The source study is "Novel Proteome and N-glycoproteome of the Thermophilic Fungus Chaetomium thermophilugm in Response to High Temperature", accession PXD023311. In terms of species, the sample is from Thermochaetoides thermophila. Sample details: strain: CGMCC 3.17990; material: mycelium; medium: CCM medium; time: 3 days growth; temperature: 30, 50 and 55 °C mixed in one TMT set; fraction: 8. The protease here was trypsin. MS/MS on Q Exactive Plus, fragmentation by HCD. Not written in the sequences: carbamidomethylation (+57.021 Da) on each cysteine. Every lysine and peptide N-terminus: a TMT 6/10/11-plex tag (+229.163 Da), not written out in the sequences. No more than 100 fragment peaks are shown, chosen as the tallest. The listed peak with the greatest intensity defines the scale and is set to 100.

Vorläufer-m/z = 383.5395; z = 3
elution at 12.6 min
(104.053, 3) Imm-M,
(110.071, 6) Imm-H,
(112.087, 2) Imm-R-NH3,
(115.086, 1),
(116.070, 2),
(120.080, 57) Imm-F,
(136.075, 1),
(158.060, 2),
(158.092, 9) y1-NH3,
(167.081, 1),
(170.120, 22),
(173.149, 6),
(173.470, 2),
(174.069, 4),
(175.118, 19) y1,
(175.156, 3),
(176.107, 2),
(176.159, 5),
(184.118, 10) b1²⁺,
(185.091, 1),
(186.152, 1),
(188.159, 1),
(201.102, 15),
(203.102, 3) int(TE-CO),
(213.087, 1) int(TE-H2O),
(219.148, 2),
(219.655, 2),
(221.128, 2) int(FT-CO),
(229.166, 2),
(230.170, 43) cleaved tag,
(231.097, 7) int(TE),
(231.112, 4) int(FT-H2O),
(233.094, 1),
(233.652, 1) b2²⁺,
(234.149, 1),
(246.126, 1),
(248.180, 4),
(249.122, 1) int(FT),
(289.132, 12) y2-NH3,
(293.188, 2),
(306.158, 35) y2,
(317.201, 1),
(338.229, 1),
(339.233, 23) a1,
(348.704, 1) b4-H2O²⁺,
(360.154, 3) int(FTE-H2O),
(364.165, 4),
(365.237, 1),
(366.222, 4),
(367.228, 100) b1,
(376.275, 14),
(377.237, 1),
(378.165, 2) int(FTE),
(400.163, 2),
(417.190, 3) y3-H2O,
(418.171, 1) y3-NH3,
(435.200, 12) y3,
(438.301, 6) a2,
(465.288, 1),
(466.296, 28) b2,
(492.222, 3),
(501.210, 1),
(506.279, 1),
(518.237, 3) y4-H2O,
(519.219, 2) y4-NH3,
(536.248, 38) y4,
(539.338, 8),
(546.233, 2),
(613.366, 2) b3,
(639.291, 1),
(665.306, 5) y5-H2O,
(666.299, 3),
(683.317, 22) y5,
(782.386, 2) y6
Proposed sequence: HVFTEMR [99%]
Elemental formula: C48[13C]4H82N13[15N]O13S
Calculated monoisotopic mass: 1147.6011 Da
Share of listed intensity explained: 78%
Bond coverage: 6 of 6
Protein: Pre-mRNA-processing factor 39 (CTHT_0054140, G0SBM8)
Neutral mass: 1147.597 Da
Stretches of unproven order: none